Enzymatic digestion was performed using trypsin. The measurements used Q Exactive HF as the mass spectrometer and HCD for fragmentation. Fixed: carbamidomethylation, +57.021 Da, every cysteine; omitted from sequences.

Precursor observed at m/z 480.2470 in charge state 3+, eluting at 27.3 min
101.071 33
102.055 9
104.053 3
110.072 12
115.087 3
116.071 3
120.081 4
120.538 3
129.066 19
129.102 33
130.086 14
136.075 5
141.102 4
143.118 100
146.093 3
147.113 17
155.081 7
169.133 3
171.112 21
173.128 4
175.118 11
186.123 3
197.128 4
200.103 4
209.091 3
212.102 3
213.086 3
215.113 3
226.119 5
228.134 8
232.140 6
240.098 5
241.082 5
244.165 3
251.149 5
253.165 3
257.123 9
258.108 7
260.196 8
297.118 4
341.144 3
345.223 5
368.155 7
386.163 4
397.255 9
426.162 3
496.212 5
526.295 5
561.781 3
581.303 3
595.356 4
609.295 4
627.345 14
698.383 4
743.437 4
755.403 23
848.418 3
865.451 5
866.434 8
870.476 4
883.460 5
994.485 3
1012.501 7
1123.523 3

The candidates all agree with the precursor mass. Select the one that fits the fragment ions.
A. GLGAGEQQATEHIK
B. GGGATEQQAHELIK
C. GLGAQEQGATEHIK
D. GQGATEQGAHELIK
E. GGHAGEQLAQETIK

GLGAQEQGATEHIK, listed as C. The counts of b and y ions that match are 8 for A, 2 for B, 11 for C, 2 for D and 2 for E.

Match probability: 99%
Fragment assignments: 101.071 (imm Q); 102.055 (imm E); 110.072 (imm H); 129.066 (int. GA); 129.102 (y1-18); 130.086 (y1-17); 143.118 (a2); 147.113 (y1); 171.112 (b2); 200.103 (int. AQ); 228.134 (b3); 240.098 (int. QE-18); 251.149 (int. HI); 257.123 (int. GAQ); 258.108 (int. QE); 260.196 (y2); 368.155 (int. TEH); 386.163 (int. QEQ); 397.255 (y3); 526.295 (y4); 561.781 (y10-18(2+)); 627.345 (y5); 698.383 (y6); 755.403 (y7); 865.451 (y8-18); 866.434 (y8-17); 883.460 (y8); 994.485 (y9-18); 1012.501 (y9)